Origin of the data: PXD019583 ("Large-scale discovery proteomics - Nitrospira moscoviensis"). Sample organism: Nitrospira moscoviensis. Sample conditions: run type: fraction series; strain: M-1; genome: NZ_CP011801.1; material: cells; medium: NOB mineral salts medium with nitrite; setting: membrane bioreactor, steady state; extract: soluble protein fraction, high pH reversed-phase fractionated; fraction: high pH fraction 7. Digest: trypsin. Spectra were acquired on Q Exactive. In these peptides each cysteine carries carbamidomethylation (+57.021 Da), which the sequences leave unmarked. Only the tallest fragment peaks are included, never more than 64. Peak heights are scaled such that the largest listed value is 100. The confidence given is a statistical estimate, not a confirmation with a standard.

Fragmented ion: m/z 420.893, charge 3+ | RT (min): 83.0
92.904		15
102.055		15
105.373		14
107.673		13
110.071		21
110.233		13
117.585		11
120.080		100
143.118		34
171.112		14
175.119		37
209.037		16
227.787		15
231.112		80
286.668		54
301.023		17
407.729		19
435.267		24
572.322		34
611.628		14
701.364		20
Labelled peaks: y1 = 175.119, y3 = 435.267, y4 = 572.322, y4++ = 286.668, y5 = 701.364, y6++ = 407.729, a1 = 102.055, int(GL-CO) = 143.118, int(GL) = 171.112, H immonium = 110.071, F immonium = 120.080
Peptide call: EFGLLEHFLR (prob. 99%)
Calculated mass: 1259.6663 Da; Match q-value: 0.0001; Taxon: Nitrospira moscoviensis; Residues the ladder does not order: E1-L4, F8-L9